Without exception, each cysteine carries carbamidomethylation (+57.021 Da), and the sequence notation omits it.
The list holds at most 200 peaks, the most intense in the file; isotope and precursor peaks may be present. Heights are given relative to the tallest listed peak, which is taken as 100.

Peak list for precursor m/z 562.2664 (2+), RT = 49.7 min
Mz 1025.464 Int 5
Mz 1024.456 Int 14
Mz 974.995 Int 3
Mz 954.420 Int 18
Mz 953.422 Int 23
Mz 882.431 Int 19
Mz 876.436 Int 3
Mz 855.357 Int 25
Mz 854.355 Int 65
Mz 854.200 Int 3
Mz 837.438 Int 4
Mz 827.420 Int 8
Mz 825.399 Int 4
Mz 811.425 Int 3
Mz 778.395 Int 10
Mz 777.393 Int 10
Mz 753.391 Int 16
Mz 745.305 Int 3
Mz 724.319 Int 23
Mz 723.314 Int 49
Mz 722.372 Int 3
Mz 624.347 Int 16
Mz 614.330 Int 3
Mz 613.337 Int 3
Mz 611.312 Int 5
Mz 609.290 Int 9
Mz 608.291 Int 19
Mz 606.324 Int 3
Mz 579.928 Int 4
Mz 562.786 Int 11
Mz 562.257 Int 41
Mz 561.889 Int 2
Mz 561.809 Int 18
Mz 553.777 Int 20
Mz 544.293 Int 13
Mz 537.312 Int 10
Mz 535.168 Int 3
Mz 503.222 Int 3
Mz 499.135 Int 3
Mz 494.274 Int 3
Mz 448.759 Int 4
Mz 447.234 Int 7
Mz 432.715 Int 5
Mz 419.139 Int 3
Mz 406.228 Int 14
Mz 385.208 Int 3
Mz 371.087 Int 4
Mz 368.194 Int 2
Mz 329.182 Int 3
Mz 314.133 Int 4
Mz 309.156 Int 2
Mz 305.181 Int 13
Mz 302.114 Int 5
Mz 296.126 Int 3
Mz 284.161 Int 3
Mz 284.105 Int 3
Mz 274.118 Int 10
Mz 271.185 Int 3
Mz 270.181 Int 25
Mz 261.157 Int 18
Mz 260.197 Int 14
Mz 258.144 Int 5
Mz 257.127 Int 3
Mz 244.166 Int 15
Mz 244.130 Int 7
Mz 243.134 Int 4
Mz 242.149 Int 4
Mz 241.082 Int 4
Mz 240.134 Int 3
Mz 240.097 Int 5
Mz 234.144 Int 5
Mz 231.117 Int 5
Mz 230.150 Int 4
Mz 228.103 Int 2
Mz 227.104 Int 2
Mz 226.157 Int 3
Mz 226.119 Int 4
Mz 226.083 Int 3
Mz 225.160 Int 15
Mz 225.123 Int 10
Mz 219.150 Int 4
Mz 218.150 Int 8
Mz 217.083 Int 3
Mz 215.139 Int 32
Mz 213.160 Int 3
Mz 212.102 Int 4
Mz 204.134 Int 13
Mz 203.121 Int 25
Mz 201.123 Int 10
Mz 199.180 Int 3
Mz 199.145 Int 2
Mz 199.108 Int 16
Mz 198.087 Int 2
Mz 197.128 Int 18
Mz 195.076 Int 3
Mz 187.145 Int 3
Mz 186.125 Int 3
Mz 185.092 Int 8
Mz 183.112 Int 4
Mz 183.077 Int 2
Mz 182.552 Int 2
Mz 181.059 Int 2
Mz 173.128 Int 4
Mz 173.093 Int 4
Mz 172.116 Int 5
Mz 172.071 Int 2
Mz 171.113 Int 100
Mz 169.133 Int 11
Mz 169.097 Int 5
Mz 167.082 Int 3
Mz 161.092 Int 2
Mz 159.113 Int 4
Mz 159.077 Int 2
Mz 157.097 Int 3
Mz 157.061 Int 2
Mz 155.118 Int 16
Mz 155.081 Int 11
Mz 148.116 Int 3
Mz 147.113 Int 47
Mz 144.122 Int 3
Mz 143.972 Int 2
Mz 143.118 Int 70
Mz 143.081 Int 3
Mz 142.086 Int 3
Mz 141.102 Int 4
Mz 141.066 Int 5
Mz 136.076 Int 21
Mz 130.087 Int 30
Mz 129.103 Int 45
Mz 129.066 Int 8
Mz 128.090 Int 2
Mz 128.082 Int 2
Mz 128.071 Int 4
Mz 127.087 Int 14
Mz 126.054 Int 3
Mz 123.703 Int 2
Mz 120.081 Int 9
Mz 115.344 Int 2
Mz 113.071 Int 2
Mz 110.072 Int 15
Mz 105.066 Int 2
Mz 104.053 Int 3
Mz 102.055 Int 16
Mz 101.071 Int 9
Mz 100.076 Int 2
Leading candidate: VAVMDSDTTGK
Confidence: 90%
Close rivals: none in contention
Modified residues: none; Mass error: -4.0 ppm; Source protein: Calpain small subunit 1 (CAPNS1, P04632); Position in protein: 148-158; Taxon: Homo sapiens; Precursor neutral mass: 1122.518 Da; Stretches of unproven order: S6-D7
Identified fragments:
ion	m/z
immonium M	104.053
y_1-H2O	129.103
y_1-NH3	130.087
int TG-H2O	141.066
a_2	143.118
a_2 13C	144.122
y_1	147.113
y_1 13C	148.116
int TG	159.077
b_2	171.113
b_2 13C	172.116
y_2-H2O	186.125
int VM-CO	203.121
y_2	204.134
int DT	217.083
int VM	231.117
b_3	270.181
b_3 13C	271.185
y_3	305.181
y_4	406.228
int DSDT	419.139
y_6	608.291
y_6 13C	609.290
y_7	723.314
y_7 13C	724.319
y_8	854.355
y_8 13C	855.357
y_9	953.422
y_9 13C	954.420
y_10	1024.456
y_10 13C	1025.464

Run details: The sample was prepared from Homo sapiens. Experimental condition: material: colorectal tissue, microdissected cells (FFPE); clinical group: adenoma. Ions fragmented via HCD.